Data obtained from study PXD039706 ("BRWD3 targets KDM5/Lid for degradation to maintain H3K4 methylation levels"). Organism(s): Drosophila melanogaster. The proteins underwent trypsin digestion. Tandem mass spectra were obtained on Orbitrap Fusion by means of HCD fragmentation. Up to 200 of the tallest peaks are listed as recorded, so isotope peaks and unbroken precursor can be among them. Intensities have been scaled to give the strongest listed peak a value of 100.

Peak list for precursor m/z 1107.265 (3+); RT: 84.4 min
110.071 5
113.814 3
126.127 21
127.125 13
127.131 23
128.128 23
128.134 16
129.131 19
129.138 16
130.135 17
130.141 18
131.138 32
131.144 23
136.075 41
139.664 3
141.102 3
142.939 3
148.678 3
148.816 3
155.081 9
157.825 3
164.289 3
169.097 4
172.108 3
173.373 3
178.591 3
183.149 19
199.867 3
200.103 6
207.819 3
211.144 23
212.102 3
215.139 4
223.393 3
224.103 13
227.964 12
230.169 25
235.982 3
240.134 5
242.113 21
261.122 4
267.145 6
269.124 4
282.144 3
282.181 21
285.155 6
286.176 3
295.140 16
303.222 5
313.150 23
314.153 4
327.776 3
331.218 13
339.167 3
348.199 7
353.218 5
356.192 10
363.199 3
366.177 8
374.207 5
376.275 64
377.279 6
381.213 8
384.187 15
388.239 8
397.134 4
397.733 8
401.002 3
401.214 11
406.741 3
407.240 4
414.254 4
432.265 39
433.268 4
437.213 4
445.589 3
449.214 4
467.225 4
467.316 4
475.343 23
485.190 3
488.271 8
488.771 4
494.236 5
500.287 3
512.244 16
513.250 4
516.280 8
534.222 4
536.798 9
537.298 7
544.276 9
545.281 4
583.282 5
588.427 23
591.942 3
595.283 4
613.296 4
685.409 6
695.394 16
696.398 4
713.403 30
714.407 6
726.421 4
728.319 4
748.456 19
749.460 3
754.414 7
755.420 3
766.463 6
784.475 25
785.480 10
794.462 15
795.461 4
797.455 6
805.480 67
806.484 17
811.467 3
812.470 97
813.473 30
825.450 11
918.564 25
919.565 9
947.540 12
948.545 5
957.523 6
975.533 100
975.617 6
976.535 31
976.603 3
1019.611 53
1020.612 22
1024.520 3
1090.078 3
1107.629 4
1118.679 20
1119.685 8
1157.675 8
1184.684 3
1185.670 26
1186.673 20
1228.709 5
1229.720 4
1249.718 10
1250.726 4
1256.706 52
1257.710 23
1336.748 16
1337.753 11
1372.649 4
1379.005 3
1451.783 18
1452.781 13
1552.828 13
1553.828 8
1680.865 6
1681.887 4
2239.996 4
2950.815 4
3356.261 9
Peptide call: (tmt)-TTPPSVYPLAPGSAAQTN(deam)SMVTLGC(cam)LVK(tmt) (98%)
Formula: C141[13C]8H245N33[15N]2O45S2
Intensity explained: 81%
Backbone bonds with an ion: 19 of 27
Neutral mass: 3318.773 Da
Order taken from the database: P3-S5, P8-L9, P11-Q16
Ions assigned:
126.13 → reporter
127.13 → reporter
127.13 → reporter
128.13 → reporter
128.13 → reporter
129.13 → reporter
129.14 → reporter
130.14 → reporter
130.14 → reporter
131.14 → reporter
131.14 → reporter
136.08 → Imm-Y
141.10 → int. AP-CO
155.08 → int. PG
169.10 → int. AP
172.11 → int. AQ-CO
183.15 → int. PL-CO
200.10 → int. AQ
211.14 → int. PL
215.14 → int. TL
224.10 → int. PGS-H2O
230.17 → whole tag
242.11 → int. PGS
261.12 → int. YP
282.14 → int. PPS
282.18 → int. PLA
303.22 → a1+
313.15 → int. APGS
314.15 → int. APGS isotope
331.22 → b1+
374.21 → int. YPL
376.28 → y1+
377.28 → y1+ isotope
381.21 → int. PPSV
384.19 → int. PGSAA
414.25 → b2-H2O+
432.27 → b2+
433.27 → b2+ isotope
475.34 → y2+
512.24 → int. PGSAAQ
513.25 → int. PGSAAQ isotope
544.28 → int. PPSVY
545.28 → int. PPSVY isotope
588.43 → y3+
685.41 → a5+
695.39 → b5-H2O+
696.40 → b5-H2O+ isotope
713.40 → b5+
714.41 → b5+ isotope
748.46 → y4+
749.46 → y4+ isotope
784.48 → a6+
785.48 → a6+ isotope
794.46 → b6-H2O+
795.46 → b6-H2O+ isotope
805.48 → y5+
806.48 → y5+ isotope
812.47 → b6+
813.47 → b6+ isotope
918.56 → y6+
919.57 → y6+ isotope
947.54 → a7+
948.55 → a7+ isotope
957.52 → b7-H2O+
975.53 → b7+
976.54 → b7+ isotope
1019.61 → y7+
1020.61 → y7+ isotope
1118.68 → y8+
1119.69 → y8+ isotope
1157.68 → a9+
1185.67 → b9+
1186.67 → b9+ isotope
1228.71 → a10+
1229.72 → a10+ isotope
1249.72 → y9+
1250.73 → y9+ isotope
1256.71 → b10+
1257.71 → b10+ isotope
1336.75 → y10+
1337.75 → y10+ isotope
1451.78 → y11+
1452.78 → y11+ isotope
1552.83 → y12+
1553.83 → y12+ isotope